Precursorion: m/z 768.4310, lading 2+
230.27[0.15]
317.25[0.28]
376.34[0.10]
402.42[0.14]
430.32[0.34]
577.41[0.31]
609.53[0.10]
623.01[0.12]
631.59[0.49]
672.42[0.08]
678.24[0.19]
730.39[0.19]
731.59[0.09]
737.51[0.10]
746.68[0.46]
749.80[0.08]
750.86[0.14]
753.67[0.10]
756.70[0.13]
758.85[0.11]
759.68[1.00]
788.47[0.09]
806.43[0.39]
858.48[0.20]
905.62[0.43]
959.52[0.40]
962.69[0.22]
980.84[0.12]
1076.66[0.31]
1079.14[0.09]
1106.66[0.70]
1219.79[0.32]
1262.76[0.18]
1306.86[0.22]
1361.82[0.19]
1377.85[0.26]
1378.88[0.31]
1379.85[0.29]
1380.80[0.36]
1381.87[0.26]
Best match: (tmt)-SIFTQVGNWVR
Assignment confidence: 0.99
Molecular formula: C68[13C]4H111N18[15N]O18
Calculated mass: 1534.8459 Da
Mass error: +1.0 ppm
Share of listed intensity explained: 61%
Backbone bonds with an ion: 10 of 10
Protein's organism: Paratrimastix pyriformis
Fragment matches: 317.25 (b1); 402.42 (a2); 430.32 (b2); 577.41 (b3); 631.59 (y5); 730.39 (y6); 759.68 (p-18^2); 788.47 (b5-18); 806.43 (b5); 858.48 (y7); 905.62 (b6); 959.52 (y8); 962.69 (b7); 1076.66 (b8); 1106.66 (y9); 1219.79 (y10); 1262.76 (b9); 1361.82 (b10)

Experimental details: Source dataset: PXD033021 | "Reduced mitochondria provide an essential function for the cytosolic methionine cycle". The sample was sourced from Paratrimastix pyriformis. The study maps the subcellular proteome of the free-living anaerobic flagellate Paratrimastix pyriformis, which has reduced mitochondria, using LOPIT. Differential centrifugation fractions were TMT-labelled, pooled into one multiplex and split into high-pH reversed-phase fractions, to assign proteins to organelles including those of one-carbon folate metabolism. The sample: material: cells; tmt channels: differential centrifugation subcellular fractions (LOPIT). Protein digestion was performed with trypsin. Mass spectrometer: Orbitrap Fusion. Fragmentation method: CID. Fragments were measured at unit resolution, so match them within 0.5 m/z.